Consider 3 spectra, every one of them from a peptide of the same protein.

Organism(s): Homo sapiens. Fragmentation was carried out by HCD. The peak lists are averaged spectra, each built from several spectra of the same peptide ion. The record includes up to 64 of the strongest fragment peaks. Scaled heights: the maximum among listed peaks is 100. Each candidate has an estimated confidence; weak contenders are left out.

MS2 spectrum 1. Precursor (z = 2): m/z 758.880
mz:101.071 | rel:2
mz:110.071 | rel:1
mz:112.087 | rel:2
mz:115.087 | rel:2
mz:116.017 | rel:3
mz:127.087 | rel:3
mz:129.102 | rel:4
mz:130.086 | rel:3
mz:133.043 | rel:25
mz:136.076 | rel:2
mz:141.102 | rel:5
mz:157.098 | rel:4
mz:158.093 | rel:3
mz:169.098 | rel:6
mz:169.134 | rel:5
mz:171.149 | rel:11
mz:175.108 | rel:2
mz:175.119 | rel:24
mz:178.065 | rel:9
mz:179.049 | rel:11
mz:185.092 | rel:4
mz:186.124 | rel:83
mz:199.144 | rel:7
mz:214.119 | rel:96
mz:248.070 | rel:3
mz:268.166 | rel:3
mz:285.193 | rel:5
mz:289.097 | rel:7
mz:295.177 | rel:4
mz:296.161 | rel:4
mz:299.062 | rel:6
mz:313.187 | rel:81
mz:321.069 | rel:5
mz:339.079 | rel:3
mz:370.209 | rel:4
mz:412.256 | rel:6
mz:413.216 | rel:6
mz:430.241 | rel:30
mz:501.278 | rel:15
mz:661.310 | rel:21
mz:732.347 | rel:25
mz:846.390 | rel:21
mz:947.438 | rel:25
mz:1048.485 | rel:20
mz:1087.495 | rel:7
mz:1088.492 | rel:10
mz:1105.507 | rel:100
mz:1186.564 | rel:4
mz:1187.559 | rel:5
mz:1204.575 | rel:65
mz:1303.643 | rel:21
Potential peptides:
1. NVVVGTTNAC(cam)APSAR: 99%
Peaks accounted for:
mz:101.071 | rel:2 | ann:?
mz:110.071 | rel:1 | ann:?
mz:112.087 | rel:2 | ann:imm R-NH3
mz:115.087 | rel:2 | ann:?
mz:116.017 | rel:3 | ann:?
mz:127.087 | rel:3 | ann:?
mz:129.102 | rel:4 | ann:internal-VG-CO
mz:130.086 | rel:3 | ann:?
mz:133.043 | rel:25 | ann:imm C(cam)
mz:136.076 | rel:2 | ann:?
mz:141.102 | rel:5 | ann:internal-AP-CO
mz:157.098 | rel:4 | ann:internal-VG
mz:158.093 | rel:3 | ann:y1-NH3
mz:169.098 | rel:6 | ann:internal-AP
mz:169.134 | rel:5 | ann:?
mz:171.149 | rel:11 | ann:internal-VV-CO
mz:175.108 | rel:2 | ann:?
mz:175.119 | rel:24 | ann:y1
mz:178.065 | rel:9 | ann:?
mz:179.049 | rel:11 | ann:?
mz:185.092 | rel:4 | ann:internal-PS
mz:186.124 | rel:83 | ann:a2
mz:199.144 | rel:7 | ann:internal-VV
mz:214.119 | rel:96 | ann:b2
mz:248.070 | rel:3 | ann:?
mz:268.166 | rel:3 | ann:?
mz:285.193 | rel:5 | ann:a3
mz:289.097 | rel:7 | ann:?
mz:295.177 | rel:4 | ann:b3-H2O
mz:296.161 | rel:4 | ann:b3-NH3
mz:299.062 | rel:6 | ann:?
mz:313.187 | rel:81 | ann:b3
mz:321.069 | rel:5 | ann:?
mz:339.079 | rel:3 | ann:?
mz:370.209 | rel:4 | ann:?
mz:412.256 | rel:6 | ann:b4
mz:413.216 | rel:6 | ann:y4-NH3
mz:430.241 | rel:30 | ann:y4
mz:501.278 | rel:15 | ann:y5
mz:661.310 | rel:21 | ann:y6
mz:732.347 | rel:25 | ann:y7
mz:846.390 | rel:21 | ann:y8
mz:947.438 | rel:25 | ann:y9
mz:1048.485 | rel:20 | ann:y10
mz:1087.495 | rel:7 | ann:?
mz:1088.492 | rel:10 | ann:?
mz:1105.507 | rel:100 | ann:y11
mz:1186.564 | rel:4 | ann:y12-H2O
mz:1187.559 | rel:5 | ann:y12-NH3
mz:1204.575 | rel:65 | ann:y12
mz:1303.643 | rel:21 | ann:y13

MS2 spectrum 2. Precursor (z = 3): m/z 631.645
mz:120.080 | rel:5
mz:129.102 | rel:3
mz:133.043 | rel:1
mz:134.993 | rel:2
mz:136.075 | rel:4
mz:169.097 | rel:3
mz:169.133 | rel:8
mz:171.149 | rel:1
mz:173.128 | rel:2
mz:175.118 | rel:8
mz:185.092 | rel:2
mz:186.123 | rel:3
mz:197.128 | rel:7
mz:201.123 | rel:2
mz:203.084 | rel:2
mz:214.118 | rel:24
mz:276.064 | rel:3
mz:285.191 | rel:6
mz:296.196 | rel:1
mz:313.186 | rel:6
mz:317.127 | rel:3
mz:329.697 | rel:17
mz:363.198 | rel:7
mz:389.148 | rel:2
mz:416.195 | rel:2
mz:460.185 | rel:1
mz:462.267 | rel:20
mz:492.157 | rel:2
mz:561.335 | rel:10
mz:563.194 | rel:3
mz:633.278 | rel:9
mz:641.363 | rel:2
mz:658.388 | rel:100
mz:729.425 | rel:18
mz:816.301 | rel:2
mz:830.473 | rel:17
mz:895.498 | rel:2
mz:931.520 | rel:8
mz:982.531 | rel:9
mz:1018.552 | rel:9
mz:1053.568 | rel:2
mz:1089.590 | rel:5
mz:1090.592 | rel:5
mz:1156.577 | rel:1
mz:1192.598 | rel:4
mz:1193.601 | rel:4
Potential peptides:
1. VVC(cam)GDLC(cam)ASTTAPVVSTR: 99%
Peaks accounted for:
mz:120.080 | rel:5 | ann:?
mz:129.102 | rel:3 | ann:?
mz:133.043 | rel:1 | ann:imm C(cam)
mz:134.993 | rel:2 | ann:?
mz:136.075 | rel:4 | ann:?
mz:169.097 | rel:3 | ann:internal-AP
mz:169.133 | rel:8 | ann:internal-PV-CO
mz:171.149 | rel:1 | ann:a2
mz:173.128 | rel:2 | ann:?
mz:175.118 | rel:8 | ann:y1
mz:185.092 | rel:2 | ann:?
mz:186.123 | rel:3 | ann:?
mz:197.128 | rel:7 | ann:internal-PV
mz:201.123 | rel:2 | ann:?
mz:203.084 | rel:2 | ann:?
mz:214.118 | rel:24 | ann:?
mz:276.064 | rel:3 | ann:?
mz:285.191 | rel:6 | ann:?
mz:296.196 | rel:1 | ann:internal-PVV
mz:313.186 | rel:6 | ann:?
mz:317.127 | rel:3 | ann:internal-VC(cam)G
mz:329.697 | rel:17 | ann:y6^2
mz:363.198 | rel:7 | ann:y3
mz:389.148 | rel:2 | ann:internal-DLC(cam)
mz:416.195 | rel:2 | ann:b4
mz:460.185 | rel:1 | ann:internal-DLC(cam)A
mz:462.267 | rel:20 | ann:y4
mz:492.157 | rel:2 | ann:?
mz:561.335 | rel:10 | ann:y5
mz:563.194 | rel:3 | ann:?
mz:633.278 | rel:9 | ann:?
mz:641.363 | rel:2 | ann:y6-NH3
mz:658.388 | rel:100 | ann:y6
mz:729.425 | rel:18 | ann:y7
mz:816.301 | rel:2 | ann:?
mz:830.473 | rel:17 | ann:y8
mz:895.498 | rel:2 | ann:?
mz:931.520 | rel:8 | ann:y9
mz:982.531 | rel:9 | ann:?
mz:1018.552 | rel:9 | ann:y10
mz:1053.568 | rel:2 | ann:?
mz:1089.590 | rel:5 | ann:y11
mz:1090.592 | rel:5 | ann:y11 13C
mz:1156.577 | rel:1 | ann:?
mz:1192.598 | rel:4 | ann:?
mz:1193.601 | rel:4 | ann:?

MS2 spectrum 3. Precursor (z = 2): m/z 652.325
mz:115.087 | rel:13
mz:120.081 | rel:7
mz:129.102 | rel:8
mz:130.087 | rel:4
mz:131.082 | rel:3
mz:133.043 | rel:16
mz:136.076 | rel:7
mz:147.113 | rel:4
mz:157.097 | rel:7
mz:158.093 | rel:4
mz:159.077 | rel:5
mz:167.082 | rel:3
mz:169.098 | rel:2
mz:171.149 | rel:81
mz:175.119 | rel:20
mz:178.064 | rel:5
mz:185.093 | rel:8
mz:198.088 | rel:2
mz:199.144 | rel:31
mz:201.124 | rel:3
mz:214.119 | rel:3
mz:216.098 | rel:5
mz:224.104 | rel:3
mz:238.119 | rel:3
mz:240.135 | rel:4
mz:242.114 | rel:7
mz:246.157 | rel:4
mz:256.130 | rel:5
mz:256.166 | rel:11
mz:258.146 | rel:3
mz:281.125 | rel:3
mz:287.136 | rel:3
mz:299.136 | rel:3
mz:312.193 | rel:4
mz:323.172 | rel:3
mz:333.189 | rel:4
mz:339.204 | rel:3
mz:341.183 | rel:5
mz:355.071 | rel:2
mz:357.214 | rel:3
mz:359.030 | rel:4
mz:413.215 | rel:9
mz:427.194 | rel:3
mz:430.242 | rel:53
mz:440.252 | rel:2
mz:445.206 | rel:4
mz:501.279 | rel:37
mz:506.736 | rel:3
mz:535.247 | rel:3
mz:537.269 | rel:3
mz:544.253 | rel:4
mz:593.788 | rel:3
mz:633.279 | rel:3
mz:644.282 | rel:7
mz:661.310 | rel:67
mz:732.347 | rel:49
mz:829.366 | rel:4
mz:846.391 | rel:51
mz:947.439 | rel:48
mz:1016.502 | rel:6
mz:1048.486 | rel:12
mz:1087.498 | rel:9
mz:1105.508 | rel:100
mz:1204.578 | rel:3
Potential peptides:
1. VVGTTNAC(cam)APSAR: 99%
Peaks accounted for:
mz:115.087 | rel:13 | ann:?
mz:120.081 | rel:7 | ann:?
mz:129.102 | rel:8 | ann:internal-VG-CO
mz:130.087 | rel:4 | ann:?
mz:131.082 | rel:3 | ann:internal-GT-CO
mz:133.043 | rel:16 | ann:imm C(cam)
mz:136.076 | rel:7 | ann:?
mz:147.113 | rel:4 | ann:?
mz:157.097 | rel:7 | ann:internal-VG
mz:158.093 | rel:4 | ann:y1-NH3
mz:159.077 | rel:5 | ann:internal-GT
mz:167.082 | rel:3 | ann:internal-PS-H2O
mz:169.098 | rel:2 | ann:internal-AP
mz:171.149 | rel:81 | ann:a2
mz:175.119 | rel:20 | ann:y1
mz:178.064 | rel:5 | ann:?
mz:185.093 | rel:8 | ann:internal-PS
mz:198.088 | rel:2 | ann:internal-TN-H2O
mz:199.144 | rel:31 | ann:b2
mz:201.124 | rel:3 | ann:?
mz:214.119 | rel:3 | ann:?
mz:216.098 | rel:5 | ann:internal-TN
mz:224.104 | rel:3 | ann:?
mz:238.119 | rel:3 | ann:internal-APS-H2O
mz:240.135 | rel:4 | ann:internal-VGT-H2O
mz:242.114 | rel:7 | ann:?
mz:246.157 | rel:4 | ann:y2
mz:256.130 | rel:5 | ann:internal-APS
mz:256.166 | rel:11 | ann:b3
mz:258.146 | rel:3 | ann:internal-VGT
mz:281.125 | rel:3 | ann:?
mz:287.136 | rel:3 | ann:internal-TNA
mz:299.136 | rel:3 | ann:?
mz:312.193 | rel:4 | ann:?
mz:323.172 | rel:3 | ann:?
mz:333.189 | rel:4 | ann:y3
mz:339.204 | rel:3 | ann:b4-H2O
mz:341.183 | rel:5 | ann:?
mz:355.071 | rel:2 | ann:?
mz:357.214 | rel:3 | ann:b4
mz:359.030 | rel:4 | ann:?
mz:413.215 | rel:9 | ann:y4-NH3
mz:427.194 | rel:3 | ann:?
mz:430.242 | rel:53 | ann:y4
mz:440.252 | rel:2 | ann:b5-H2O
mz:445.206 | rel:4 | ann:?
mz:501.279 | rel:37 | ann:y5
mz:506.736 | rel:3 | ann:?
mz:535.247 | rel:3 | ann:?
mz:537.269 | rel:3 | ann:?
mz:544.253 | rel:4 | ann:y11-H2O^2
mz:593.788 | rel:3 | ann:y12-H2O^2
mz:633.279 | rel:3 | ann:?
mz:644.282 | rel:7 | ann:y6-NH3
mz:661.310 | rel:67 | ann:y6
mz:732.347 | rel:49 | ann:y7
mz:829.366 | rel:4 | ann:y8-NH3
mz:846.391 | rel:51 | ann:y8
mz:947.439 | rel:48 | ann:y9
mz:1016.502 | rel:6 | ann:?
mz:1048.486 | rel:12 | ann:y10
mz:1087.498 | rel:9 | ann:y11-H2O
mz:1105.508 | rel:100 | ann:y11
mz:1204.578 | rel:3 | ann:y12

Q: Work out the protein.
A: Keratin, type II cuticular Hb6 (KRT86, O43790).

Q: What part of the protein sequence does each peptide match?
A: VVCGDLCASTTAPVVSTR (435-452), NVVVGTTNACAPSAR (461-475), VVGTTNACAPSAR (463-475).

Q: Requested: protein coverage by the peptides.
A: Covered: 33 of 486 residues = 7%.